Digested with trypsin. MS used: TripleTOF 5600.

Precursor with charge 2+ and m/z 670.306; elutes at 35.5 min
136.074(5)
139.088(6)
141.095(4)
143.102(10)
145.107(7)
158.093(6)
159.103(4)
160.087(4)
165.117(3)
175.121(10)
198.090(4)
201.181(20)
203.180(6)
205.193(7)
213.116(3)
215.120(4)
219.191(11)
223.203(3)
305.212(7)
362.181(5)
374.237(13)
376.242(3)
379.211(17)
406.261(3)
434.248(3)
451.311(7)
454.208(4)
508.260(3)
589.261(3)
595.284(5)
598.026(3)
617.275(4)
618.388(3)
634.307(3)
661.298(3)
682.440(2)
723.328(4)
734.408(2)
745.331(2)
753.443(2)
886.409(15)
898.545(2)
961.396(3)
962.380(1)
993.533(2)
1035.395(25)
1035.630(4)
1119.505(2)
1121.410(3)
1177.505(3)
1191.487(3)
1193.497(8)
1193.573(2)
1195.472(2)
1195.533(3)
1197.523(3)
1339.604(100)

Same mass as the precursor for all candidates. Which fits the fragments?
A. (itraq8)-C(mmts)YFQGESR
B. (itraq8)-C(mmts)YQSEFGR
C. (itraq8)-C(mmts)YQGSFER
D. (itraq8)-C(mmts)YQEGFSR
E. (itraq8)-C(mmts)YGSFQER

B, peptide (itraq8)-C(mmts)YQSEFGR.

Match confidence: 99%
Peaks accounted for:
immonium Y 136.074
y1-NH3 158.093
y1 175.121
whole tag 305.212
y6++ 362.181
y3 379.211
b1 454.208
y4 508.260
y5 595.284
b2 617.275
p-H2O++ 661.298
y6 723.328
b3 745.331
y7 886.409
b5 961.396
p 1339.604